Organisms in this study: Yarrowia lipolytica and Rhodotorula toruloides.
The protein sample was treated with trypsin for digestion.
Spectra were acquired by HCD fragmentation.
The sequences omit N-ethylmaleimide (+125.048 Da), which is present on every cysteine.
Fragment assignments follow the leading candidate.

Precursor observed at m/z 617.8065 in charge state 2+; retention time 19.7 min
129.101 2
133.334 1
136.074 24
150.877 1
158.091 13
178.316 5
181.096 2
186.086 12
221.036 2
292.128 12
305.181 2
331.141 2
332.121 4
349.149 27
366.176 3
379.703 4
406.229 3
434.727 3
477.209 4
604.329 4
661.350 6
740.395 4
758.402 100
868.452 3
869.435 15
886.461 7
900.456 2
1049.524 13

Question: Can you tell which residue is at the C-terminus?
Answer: Lysine, K.

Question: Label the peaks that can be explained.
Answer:
- 305.181: y3 +GTK
- 406.229: y4 +T
- 604.329: y6 +PT
- 661.350: y7 +G
- 758.402: y8 +P
- 379.703: y8²⁺
- 886.461: y9 +Q
- 1049.524: y10 +Y
- 186.086: b2 +NA
- 349.149: b3 +Y
- 477.209: b4 +Q
- 129.101: y1-H2O
- 740.395: y8-H2O
- 868.452: y9-H2O
- 869.435: y9-NH3
- 434.727: y9-H2O²⁺
- 331.141: b3-H2O
- 332.121: b3-NH3
- 158.091: a2
- 292.128: int(YQ)
- 136.074: Y immonium

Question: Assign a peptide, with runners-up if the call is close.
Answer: NAYQPGPTTGTK
Posterior probability: 99%

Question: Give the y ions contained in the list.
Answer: y3, y4, y6, y7, y8, y9 and y10.